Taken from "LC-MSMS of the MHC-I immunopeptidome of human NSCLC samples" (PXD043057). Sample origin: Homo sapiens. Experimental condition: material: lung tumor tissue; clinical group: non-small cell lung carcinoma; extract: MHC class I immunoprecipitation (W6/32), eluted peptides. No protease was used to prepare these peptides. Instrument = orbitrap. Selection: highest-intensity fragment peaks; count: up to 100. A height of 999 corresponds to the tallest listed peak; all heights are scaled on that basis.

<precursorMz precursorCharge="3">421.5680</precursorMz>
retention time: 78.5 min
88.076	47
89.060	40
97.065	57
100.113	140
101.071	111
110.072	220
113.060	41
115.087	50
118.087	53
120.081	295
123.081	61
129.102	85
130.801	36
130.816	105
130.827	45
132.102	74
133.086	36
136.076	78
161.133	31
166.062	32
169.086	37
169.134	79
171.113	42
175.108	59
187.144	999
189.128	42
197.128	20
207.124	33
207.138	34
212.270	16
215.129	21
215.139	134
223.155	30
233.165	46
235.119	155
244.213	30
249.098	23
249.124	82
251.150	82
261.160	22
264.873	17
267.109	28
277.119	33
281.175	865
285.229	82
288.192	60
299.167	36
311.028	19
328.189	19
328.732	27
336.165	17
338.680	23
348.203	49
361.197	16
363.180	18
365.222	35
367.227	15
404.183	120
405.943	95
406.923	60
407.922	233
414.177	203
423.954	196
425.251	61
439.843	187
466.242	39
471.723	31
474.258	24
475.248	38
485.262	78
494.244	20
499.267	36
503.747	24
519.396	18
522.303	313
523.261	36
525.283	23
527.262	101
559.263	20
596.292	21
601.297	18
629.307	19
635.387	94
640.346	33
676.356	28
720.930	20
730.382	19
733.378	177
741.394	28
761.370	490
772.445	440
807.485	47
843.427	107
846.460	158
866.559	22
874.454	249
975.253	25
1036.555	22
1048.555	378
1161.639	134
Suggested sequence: TLFEHLPHIGV
ID confidence: 99%
Modifications: none | Calculated mass: 1261.6819 Da | Precursor error: +0.2 ppm | Matched intensity: 39% | Cleavages seen: 9 of 10 | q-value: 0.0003 | Protein: Growth factor receptor-bound protein 14 (GRB14, Q14449) | Species: Homo sapiens | Precursor neutral mass: 1261.682 Da | Order taken from the database: F3-E4
Fragment assignments: 118.087 y1; 175.108 y2; 288.192 y3; 425.251 y4; 522.303 y5; 635.387 y6; 772.445 y7; 1048.555 y9; 1161.639 y10; 215.139 b2; 741.394 b6; 197.128 b2-H2O; 187.144 a2; 348.203 internal HLP; 414.177 internal FEH; 485.262 internal HLPH; 527.262 internal LFEH; 110.072 imm. H; 120.081 imm. F